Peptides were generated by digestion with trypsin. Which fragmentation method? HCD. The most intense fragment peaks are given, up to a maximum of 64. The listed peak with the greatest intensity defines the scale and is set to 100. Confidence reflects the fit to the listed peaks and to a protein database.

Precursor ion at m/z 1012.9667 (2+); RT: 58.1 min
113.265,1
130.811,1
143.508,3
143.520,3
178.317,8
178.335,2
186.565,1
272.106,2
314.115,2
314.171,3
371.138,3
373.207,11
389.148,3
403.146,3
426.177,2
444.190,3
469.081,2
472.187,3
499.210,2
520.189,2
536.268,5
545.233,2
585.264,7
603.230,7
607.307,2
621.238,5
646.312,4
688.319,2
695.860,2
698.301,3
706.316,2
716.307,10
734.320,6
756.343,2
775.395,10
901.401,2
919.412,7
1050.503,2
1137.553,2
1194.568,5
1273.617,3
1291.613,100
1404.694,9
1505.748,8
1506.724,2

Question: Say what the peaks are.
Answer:
373.207  y3
536.268  y4
607.307  y5
775.395  y7
1050.503  y10
1137.553  y11
1194.568  y12
1291.613  y13
646.312  y13^2+
1404.694  y14
1505.748  y15
389.148  b4
520.189  b5
621.238  b6
734.320  b7
1273.617  y13-H2O
314.115  b3-H2O
371.138  b4-H2O
603.230  b6-H2O
716.307  b7-H2O

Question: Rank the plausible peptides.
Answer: {"EAMGMTLPGSSSTPAAYPEK": "high"}

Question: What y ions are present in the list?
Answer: y3, y4, y5, y7, y10, y11, y12, y13, y14 and y15.

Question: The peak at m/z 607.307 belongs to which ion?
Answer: m/z 607.307 corresponds to y5, i.e. the last 5 residues (AYPEK), charge 1+.